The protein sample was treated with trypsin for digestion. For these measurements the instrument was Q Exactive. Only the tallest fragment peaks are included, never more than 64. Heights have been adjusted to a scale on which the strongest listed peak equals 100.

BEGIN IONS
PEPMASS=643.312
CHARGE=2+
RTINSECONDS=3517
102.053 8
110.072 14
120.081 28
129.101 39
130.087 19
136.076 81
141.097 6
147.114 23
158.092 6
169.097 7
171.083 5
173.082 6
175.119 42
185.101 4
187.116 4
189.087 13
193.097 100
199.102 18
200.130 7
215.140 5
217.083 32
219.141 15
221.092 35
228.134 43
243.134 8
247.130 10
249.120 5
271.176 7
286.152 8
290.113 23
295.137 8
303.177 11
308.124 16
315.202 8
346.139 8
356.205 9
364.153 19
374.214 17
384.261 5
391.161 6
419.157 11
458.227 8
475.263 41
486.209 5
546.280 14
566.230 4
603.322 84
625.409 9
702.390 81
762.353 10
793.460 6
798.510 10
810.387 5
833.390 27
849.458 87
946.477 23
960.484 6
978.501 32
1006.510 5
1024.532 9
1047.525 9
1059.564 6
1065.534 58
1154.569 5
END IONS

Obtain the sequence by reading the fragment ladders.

The uncharged mass of the precursor at m/z 643.312 (2+) is 1284.609 Da.

y series, C-terminal residue first, counted from water plus a proton (19.018):
y1 175.119: +156.101 = R
y2 303.177: +128.058 = Q
y3 374.214: +71.037 = A
y4 475.263: +101.049 = T
y5 603.322: +128.059 = Q
y6 702.390: +99.068 = V
y7 849.458: +147.068 = F
y8 978.501: +129.043 = E
y9 1065.534: +87.033 = S
Remainder from the last y ion to MH+: 220.08 = a gap, perhaps G + Y

b series, read from the N-terminus, beginning at a proton (1.007):
b2 221.092: +220.085 = a gap, perhaps G + Y
b3 308.124: +87.032 = S

So far the sequence reads [gap 220.085]SEFVQTAQR, with masses in place of the unread parts.

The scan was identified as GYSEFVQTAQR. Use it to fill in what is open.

- GY: calculated 220.085, observed 220.085
The whole peptide comes to 1284.610 Da, against 1284.609 measured.

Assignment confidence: high
Fragment assignments: 120.08 [immonium F], 136.08 [immonium Y], 158.09 [y1-NH3], 175.12 [y1], 189.09 [int SE-CO], 193.10 [a2], 217.08 [int SE], 221.09 [b2], 228.13 [int VQ], 286.15 [y2-NH3], 290.11 [b3-H2O], 303.18 [y2], 308.12 [b3], 346.14 [int SEF-H2O], 356.21 [y3-H2O], 364.15 [int SEF], 374.21 [y3], 419.16 [b4-H2O], 475.26 [y4], 566.23 [b5-H2O], 603.32 [y5], 702.39 [y6], 849.46 [y7], 960.48 [y8-H2O], 978.50 [y8], 1047.53 [y9-H2O], 1065.53 [y9]